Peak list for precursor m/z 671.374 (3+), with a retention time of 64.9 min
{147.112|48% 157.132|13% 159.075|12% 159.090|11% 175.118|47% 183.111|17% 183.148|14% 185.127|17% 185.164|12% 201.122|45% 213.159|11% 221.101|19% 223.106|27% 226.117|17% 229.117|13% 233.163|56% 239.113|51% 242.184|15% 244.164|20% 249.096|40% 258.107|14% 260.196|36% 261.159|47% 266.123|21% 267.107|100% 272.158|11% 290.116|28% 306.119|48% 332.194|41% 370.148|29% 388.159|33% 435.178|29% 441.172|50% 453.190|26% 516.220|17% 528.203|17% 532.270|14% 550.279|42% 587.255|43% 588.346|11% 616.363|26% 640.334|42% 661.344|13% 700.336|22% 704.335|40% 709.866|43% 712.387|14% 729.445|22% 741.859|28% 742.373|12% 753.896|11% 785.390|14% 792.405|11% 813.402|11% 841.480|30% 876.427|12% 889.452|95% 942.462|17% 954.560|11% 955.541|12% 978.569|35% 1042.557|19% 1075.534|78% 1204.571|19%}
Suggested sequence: SYHQAILEVNKLDAAVLK, near certain
Chemical formula: C91H150N24O27
Monoisotopic mass: 2011.1102 Da
Matched intensity: 19%
Bonds covered: 9 of 17
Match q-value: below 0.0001
Protein: Lysine--tRNA ligase (lysU, A0A0K2GCL3)
Position in protein: 317-334
Observed mass: 2011.100 Da
Assigned peaks:
y1+ 147.112
a2+ 223.106
y2-H2O+ 242.184
y2+ 260.196
b3-H2O+ 370.148
b3+ 388.159
b4+ 516.220
b5+ 587.255
y6+ 616.363
b6+ 700.336
y7+ 729.445
b8+ 942.462
y9-NH3+ 954.560
Another precursor seems to contribute: HEWPIEPFMR (2+, m/z 671.32): y1+ 175.118, b2+ 267.107, y4+ 550.279, y6+ 792.405, y7+ 889.452, y8+ 1075.534, y9+ 1204.571

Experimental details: The biological material was derived from Nitrospira moscoviensis. Recorded for this sample: run type: fraction series; strain: M-1; genome: NZ_CP011801.1; material: cells; medium: NOB mineral salts medium with nitrite; setting: membrane bioreactor, steady state; extract: soluble protein fraction, high pH reversed-phase fractionated; fraction: high pH fraction 6. Enzyme: trypsin. Acquisition instrument: Q Exactive.